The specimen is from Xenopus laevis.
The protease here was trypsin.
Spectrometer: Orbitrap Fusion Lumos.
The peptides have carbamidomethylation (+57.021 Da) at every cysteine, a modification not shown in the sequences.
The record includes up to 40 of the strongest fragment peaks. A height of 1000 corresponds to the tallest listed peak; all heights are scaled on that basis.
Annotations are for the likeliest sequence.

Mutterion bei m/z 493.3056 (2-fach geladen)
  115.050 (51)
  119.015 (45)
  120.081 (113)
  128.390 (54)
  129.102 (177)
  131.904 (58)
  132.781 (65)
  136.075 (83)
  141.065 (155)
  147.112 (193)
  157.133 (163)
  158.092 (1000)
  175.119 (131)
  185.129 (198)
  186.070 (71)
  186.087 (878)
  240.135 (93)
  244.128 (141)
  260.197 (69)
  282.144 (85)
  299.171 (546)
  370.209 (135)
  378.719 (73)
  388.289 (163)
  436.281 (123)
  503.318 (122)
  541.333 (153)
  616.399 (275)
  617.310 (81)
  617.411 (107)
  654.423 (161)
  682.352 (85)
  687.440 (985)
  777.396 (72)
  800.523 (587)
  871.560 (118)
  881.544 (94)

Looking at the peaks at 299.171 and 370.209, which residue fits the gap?
Between the peaks lies a gap of 71.038, matching alanine (A), for which the residue mass is 71.037.

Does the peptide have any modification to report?
Negative.

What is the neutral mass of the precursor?
Neutral mass = 2 × (m/z − 1.00728) = 984.597 Da.

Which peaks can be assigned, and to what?
ion	m/z
y(1)-18	129.102
y(1)	147.112
internal AL-28	157.133
a(2)	158.092
internal AL	185.129
b(2)	186.087
internal DK	244.128
y(2)	260.197
b(3)-17	282.144
b(3)	299.171
b(4)	370.209
y(3)	388.289
y(8)^2	436.281
y(4)	503.318
y(5)	616.399
y(6)	687.440
y(7)	800.523
y(8)	871.560

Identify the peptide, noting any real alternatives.
NALAIDKLK 99%